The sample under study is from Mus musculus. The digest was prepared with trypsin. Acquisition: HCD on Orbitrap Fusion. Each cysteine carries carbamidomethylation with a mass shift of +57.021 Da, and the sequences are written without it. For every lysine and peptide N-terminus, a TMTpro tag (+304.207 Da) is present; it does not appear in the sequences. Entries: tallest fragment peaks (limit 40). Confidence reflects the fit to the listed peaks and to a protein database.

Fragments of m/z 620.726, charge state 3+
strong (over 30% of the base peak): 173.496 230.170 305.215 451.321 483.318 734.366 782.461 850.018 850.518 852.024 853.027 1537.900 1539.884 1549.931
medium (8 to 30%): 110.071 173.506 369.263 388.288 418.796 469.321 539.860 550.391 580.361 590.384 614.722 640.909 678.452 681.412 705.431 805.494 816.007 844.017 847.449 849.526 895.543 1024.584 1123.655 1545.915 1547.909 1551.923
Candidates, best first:
1. KVEITTEK (0.99)
PTMs: only the fixed ones; Monoisotopic mass: 1859.1549 Da; Explained intensity: 33%; Bond coverage: 7 of 7; Protein's organism: Mus musculus; Order taken from the database: none
Annotated peaks:
m/z 451.321: y1 +K
m/z 580.361: y2 +E
m/z 681.412: y3 +T
m/z 782.461: y4 +T
m/z 895.543: y5 +I
m/z 1024.584: y6 +E
m/z 1123.655: y7 +V
m/z 369.263: b1++ +K
m/z 418.796: b2++ +V
m/z 483.318: b3++ +E
m/z 539.860: b4++ +I
m/z 590.384: b5++ +T
m/z 640.909: b6++ +T
m/z 705.431: b7++ +E
m/z 614.722: parent-H2O+++
m/z 305.215: whole tag